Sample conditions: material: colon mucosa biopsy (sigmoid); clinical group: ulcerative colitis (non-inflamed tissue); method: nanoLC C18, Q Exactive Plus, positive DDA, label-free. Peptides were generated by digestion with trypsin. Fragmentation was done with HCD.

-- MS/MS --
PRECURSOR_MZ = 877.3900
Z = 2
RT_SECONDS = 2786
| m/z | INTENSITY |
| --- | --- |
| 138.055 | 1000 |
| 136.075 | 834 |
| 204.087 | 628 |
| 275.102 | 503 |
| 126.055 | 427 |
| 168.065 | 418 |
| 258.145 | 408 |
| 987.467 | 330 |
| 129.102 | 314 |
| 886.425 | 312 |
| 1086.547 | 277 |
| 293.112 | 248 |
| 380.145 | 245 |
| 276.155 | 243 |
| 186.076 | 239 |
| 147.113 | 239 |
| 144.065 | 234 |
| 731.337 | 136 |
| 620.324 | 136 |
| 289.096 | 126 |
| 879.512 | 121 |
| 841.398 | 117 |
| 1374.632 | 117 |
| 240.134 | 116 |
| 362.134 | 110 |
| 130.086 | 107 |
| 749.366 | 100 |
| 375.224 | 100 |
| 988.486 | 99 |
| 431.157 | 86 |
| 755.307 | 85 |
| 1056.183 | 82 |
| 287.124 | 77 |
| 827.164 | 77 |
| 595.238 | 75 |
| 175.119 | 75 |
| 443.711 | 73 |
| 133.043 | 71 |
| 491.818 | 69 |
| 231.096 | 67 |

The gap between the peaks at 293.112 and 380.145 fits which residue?
The distance between the peaks is 87.033, which fits the residue mass of serine (S), 87.032.

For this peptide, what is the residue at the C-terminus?
Lysine (K).

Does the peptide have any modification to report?
Yes, acetylation on the N-terminus and carbamidomethylation on C4.

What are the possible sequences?
(+42.01)-SYSC(+57.02)QVTHEGSTVEK (99%)

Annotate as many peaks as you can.
136.075 [imm(Y)], 275.102 [b2-H2O], 258.145 [y2-H2O], 987.467 [y9], 129.102 [y1-H2O], 886.425 [y8], 1086.547 [y10], 293.112 [b2], 380.145 [b3], 276.155 [y2], 147.113 [y1], 731.337 [y13^2], 620.324 [y6], 289.096 [internal C(+57.02)Q], 1374.632 [y12], 362.134 [b3-H2O], 130.086 [y1-NH3], 749.366 [y7], 375.224 [y3], 443.711 [y8^2], 133.043 [imm(C(cam))]

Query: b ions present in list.
b2 and b3.

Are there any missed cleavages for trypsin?
None.